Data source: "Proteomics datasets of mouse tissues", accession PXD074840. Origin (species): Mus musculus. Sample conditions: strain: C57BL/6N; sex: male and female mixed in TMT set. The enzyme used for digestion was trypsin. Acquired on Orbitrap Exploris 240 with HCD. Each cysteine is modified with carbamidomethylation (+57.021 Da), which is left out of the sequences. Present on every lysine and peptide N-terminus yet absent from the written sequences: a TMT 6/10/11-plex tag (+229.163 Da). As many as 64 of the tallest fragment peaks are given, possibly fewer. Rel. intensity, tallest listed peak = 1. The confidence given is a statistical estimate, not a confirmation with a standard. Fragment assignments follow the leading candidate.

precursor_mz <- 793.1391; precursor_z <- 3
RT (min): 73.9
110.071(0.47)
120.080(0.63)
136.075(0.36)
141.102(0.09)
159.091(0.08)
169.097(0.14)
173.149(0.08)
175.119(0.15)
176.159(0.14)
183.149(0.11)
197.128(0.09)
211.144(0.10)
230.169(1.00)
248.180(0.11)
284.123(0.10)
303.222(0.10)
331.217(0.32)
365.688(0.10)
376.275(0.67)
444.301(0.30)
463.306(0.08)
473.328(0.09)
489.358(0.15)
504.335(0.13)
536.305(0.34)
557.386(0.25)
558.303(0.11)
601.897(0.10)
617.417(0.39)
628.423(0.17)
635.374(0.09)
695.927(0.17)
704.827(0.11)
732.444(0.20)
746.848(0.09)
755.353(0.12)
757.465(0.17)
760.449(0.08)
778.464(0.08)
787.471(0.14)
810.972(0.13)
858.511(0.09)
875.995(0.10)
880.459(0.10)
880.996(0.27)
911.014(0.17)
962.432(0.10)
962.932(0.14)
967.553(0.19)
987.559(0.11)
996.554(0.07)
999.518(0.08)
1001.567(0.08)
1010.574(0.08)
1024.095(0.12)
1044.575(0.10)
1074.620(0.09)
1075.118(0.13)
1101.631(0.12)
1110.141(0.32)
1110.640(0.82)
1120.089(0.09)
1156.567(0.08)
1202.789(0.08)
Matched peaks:
whole tag: 230.169
a1: 303.222
b1: 331.217
y1: 376.275
b2: 444.301
y2: 504.335
b3: 557.386
y6^2: 601.897
y3: 617.417
b4: 628.423
y8^2: 695.927
y4: 732.444
b5: 757.465
y9^2: 760.449
y10^2: 810.972
b6: 858.511
b12^2: 880.996
y12^2: 911.014
y13^2: 967.553
b7: 987.559
b14^2: 1001.567
y14^2: 1024.095
b8: 1044.575
y6: 1202.789
Possible sequences: {"TILAETEGMLKDLQK": 0.99}
Calculated mass: 2376.3907 Da; Precursor mass error: +2.0 ppm; Cleavages seen: 13 of 14; Protein match: Ribosome-binding protein 1 (Rrbp1, Q99PL5); Protein's organism: Mus musculus; Residues the ladder does not order: L10-K11